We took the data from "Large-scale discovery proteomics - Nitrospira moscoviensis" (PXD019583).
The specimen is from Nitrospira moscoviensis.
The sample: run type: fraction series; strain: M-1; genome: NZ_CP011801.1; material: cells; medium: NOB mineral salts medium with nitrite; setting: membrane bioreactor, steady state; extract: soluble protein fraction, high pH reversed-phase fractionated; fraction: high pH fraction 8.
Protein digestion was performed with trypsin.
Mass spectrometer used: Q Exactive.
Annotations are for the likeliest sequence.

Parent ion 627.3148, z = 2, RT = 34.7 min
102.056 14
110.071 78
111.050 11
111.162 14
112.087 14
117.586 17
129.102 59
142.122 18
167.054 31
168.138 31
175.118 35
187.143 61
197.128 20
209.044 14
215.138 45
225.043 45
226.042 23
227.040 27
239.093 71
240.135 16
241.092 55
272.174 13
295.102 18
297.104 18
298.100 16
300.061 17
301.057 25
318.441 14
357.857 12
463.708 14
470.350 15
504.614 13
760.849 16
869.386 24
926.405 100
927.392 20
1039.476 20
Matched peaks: 175.12 [y1+ +R], 869.39 [y7+], 926.41 [y8+ +G], 463.71 [y8++], 215.14 [b2+ +LT], 197.13 [b2-H2O+], 187.14 [a2+], 110.07 [imm(H)], 112.09 [imm(R-NH3)]
Best match: LTIGGSYSHYR
Est. probability: 0.90
Molecular formula: C56H84N16O17; Monoisotopic mass: 1252.6200 Da; Share of listed intensity explained: 37%; Backbone bonds with an ion: 4 of 10; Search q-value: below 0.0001; Source protein: TonB-dependent receptor (NITMOv2_1614, A0A0K2GAR6); Position in protein: 266-276; Organism: Nitrospira moscoviensis; Precursor neutral mass: 1252.615 Da